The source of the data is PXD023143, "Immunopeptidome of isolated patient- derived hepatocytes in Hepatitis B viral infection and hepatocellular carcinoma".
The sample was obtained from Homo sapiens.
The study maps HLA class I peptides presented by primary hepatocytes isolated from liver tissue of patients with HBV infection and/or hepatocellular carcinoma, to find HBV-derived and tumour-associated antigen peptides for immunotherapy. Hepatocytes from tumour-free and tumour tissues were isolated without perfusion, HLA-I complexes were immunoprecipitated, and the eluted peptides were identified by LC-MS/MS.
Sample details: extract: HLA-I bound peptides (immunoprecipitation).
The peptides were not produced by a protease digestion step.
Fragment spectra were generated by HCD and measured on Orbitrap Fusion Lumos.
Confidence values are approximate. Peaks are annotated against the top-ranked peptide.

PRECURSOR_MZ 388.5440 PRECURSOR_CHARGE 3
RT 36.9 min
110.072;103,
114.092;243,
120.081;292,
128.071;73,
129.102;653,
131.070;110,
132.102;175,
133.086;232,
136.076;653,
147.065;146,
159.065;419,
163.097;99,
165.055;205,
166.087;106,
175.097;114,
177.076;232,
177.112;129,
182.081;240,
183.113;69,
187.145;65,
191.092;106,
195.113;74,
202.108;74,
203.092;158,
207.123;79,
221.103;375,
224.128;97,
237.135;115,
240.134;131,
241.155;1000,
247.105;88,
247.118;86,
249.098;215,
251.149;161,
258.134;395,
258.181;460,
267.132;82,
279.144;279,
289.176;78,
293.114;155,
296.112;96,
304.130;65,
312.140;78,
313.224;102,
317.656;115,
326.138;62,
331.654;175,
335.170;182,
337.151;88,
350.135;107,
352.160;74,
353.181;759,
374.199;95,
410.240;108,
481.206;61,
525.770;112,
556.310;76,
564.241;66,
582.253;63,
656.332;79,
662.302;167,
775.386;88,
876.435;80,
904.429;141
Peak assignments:
132.10,y1 +L
249.10,b2 +[-17.0265]-QH
267.13,b4²⁺ +QR
662.30,b5 +E
331.65,b5²⁺
775.39,b6 +L
904.43,b7 +E
114.09,y1-H2O
221.10,a2
876.44,a7
110.07,Imm-H
Candidates, best first: {"[-17.0265]-QHQRELEKL": 0.90}
Theoretical neutral mass: 1162.6095 Da | Bond coverage: 6 of 8 | Organism: Homo sapiens | Precursor neutral mass: 1162.610 Da | Residues whose order the peaks leave open: Q1-H2, Q3-R4